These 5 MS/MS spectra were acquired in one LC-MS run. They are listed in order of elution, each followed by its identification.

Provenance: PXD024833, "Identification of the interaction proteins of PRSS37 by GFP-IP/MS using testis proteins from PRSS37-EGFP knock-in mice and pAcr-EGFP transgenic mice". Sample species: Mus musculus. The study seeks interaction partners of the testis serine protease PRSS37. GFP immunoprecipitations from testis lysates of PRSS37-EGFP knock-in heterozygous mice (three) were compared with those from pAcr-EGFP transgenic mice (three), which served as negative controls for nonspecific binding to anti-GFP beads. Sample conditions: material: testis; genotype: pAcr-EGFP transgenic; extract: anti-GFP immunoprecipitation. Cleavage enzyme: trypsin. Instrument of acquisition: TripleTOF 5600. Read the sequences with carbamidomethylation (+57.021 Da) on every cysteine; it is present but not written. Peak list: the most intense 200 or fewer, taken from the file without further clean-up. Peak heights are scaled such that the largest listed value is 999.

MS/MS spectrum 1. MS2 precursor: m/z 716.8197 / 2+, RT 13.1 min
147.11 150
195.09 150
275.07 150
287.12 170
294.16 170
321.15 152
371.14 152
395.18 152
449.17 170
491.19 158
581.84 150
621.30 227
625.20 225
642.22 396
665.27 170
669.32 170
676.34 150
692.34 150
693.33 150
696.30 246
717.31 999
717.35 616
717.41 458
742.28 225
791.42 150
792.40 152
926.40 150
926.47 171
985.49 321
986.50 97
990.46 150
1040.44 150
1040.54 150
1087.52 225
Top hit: CGETGHVAINCSK, probability 90%
Chemical formula: C56H93N19O21S2
Backbone bonds with an ion: 4 of 12
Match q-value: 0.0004
Ion assignments: 294.16: internal-GHV | 491.19: y4-NH3 | 621.30: y5 | 642.22: b6 | 692.34: y6 | 791.42: y7 | 985.49: y9 | 986.50: y9 isotope

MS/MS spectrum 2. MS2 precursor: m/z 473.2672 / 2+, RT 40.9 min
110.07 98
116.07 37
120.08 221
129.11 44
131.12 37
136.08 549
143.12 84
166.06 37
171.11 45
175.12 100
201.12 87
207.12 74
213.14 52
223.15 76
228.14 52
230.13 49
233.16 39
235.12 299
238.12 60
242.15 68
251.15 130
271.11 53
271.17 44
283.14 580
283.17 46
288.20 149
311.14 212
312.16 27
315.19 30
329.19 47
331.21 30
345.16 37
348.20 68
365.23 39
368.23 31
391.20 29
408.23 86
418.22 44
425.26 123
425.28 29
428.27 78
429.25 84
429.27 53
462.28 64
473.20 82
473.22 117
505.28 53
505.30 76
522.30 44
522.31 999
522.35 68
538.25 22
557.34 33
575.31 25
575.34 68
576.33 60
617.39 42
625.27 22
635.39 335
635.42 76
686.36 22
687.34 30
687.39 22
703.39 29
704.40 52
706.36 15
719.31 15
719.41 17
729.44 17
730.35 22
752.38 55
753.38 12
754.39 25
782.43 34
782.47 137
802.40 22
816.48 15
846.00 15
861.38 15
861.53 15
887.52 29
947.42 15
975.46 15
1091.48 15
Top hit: YFLPHLR, probability 99%
Chemical formula: C47H68N12O9
Backbone bonds with an ion: 6 of 6
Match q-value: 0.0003
Ion assignments: 110.07: Imm-H | 120.08: Imm-F | 136.08: Imm-Y | 175.12: y1 | 235.12: internal-PH | 251.15: internal-HL | 283.14: a2 | 288.20: y2 | 311.14: b2 | 408.23: y3-NH3 | 425.26: y3 | 505.30: y4-NH3 | 522.31: y4 | 635.39: y5 | 782.47: y6

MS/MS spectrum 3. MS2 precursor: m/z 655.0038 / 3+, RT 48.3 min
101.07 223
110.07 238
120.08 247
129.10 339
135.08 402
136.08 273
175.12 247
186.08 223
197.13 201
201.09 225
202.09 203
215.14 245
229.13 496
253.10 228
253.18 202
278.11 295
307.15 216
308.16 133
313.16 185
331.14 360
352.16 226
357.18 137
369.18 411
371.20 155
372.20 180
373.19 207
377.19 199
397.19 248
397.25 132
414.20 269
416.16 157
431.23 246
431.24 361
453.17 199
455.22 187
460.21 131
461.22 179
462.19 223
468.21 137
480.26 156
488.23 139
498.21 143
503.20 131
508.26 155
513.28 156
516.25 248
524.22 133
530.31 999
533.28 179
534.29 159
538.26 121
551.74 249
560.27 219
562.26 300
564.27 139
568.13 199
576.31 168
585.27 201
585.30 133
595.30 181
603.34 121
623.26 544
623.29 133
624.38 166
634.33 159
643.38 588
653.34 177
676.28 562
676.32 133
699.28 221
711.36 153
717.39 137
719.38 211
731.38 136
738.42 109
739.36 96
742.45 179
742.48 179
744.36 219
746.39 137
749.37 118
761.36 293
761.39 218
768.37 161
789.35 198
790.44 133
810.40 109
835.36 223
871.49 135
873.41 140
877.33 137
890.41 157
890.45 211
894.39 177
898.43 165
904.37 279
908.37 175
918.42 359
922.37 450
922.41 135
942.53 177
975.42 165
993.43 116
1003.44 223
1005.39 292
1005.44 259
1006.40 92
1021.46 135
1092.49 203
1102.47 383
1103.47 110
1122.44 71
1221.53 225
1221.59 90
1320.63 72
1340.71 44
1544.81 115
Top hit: VAEAHDPDSVAEVLVGQAR, probability 99%
Chemical formula: C83H135N25O30
Backbone bonds with an ion: 12 of 18
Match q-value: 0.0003
Ion assignments: 110.07: Imm-H | 175.12: y1 | 229.13: y2-NH3 | 357.18: y3-NH3 | 371.20: b4 | 414.20: y4-NH3 | 431.24: y4 | 453.17: internal-EAHD | 508.26: b5 | 513.28: y5-NH3 | 530.31: y5 | 643.38: y6 | 719.38: y14-H2O++ | 742.45: y7 | 835.36: b8 | 871.49: y8 | 894.39: a9 | 904.37: b9-H2O | 922.37: b9 | 942.53: y9 | 1003.44: b10-H2O | 1021.46: b10 | 1092.49: b11 | 1221.53: b12 | 1320.63: b13 | 1340.71: y13

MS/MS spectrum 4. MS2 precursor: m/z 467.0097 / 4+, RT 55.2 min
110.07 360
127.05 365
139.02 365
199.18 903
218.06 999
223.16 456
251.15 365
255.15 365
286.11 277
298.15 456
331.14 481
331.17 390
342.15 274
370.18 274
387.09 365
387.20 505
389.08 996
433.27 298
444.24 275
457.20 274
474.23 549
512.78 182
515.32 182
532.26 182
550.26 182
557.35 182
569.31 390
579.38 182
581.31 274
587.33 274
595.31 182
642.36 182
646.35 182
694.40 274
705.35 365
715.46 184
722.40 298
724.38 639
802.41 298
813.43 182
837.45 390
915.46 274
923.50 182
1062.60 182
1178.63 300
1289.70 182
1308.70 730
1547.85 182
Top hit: LLCGLLSDRLHISPDR, probability 90%
Chemical formula: C80H137N25O24S
Backbone bonds with an ion: 5 of 15
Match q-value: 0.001
Ion assignments: 110.07: Imm-H | 199.18: a2 | 331.14: internal-LCG | 370.18: y3-NH3 | 387.20: b3 | 457.20: y4-NH3 | 474.23: y4 | 569.31: y5-H2O | 646.35: y11-NH3++ | 724.38: y6 | 837.45: y7 | 1308.70: y11

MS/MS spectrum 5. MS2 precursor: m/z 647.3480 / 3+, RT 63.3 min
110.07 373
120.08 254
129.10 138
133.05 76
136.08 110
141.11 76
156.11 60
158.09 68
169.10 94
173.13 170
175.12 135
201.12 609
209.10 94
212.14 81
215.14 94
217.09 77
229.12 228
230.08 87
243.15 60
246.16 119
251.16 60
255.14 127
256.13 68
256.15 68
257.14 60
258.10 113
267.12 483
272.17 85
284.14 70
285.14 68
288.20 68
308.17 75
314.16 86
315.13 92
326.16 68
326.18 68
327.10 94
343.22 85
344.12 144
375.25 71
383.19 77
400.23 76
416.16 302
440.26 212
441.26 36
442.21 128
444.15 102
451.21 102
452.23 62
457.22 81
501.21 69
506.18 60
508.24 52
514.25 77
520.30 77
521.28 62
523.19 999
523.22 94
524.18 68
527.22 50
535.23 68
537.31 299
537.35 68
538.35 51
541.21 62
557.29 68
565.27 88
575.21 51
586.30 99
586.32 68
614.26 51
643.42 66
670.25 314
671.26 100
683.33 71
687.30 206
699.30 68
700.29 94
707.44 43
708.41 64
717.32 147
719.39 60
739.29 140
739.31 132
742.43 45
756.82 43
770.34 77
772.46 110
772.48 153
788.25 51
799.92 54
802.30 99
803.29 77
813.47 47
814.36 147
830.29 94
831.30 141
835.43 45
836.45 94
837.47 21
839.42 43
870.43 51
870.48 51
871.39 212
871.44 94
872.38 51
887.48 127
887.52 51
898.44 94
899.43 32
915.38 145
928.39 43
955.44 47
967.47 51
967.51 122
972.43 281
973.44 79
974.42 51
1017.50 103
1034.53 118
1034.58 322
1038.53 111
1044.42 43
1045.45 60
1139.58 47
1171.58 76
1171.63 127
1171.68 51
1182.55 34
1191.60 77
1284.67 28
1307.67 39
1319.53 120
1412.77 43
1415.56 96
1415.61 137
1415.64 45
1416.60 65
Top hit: DILGEAGLHFDELNKLR, probability 99%
Chemical formula: C86H138N24O27
Backbone bonds with an ion: 10 of 16
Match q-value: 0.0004
Ion assignments: 110.07: Imm-H | 120.08: Imm-F | 158.09: y1-NH3 | 175.12: y1 | 201.12: a2 | 229.12: b2 | 288.20: y2 | 586.32: y9++ | 643.42: y5 | 772.48: y6 | 799.92: y14++ | 870.48: y7-NH3 | 887.48: y7 | 1034.58: y8 | 1171.63: y9 | 1412.77: y12